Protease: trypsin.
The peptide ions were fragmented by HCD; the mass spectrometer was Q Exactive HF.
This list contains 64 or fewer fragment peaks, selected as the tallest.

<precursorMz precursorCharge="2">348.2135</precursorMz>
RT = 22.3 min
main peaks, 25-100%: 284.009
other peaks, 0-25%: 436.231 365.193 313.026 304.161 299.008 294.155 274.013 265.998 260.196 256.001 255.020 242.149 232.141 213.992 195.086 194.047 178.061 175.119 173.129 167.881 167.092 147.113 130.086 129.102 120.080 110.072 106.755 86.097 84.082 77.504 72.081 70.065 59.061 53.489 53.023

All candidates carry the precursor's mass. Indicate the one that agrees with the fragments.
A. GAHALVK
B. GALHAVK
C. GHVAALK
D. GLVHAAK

Option C.

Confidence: 98%
Assignments: imm V 72.081, imm K-NH3 84.082, imm L/I 86.097, imm H 110.072, y1-H2O 129.102, y1-NH3 130.086, y1 147.113, a2 167.092, b2 195.086, internal VAA 242.149, y2 260.196, b3 294.155, b4 365.193, b5 436.231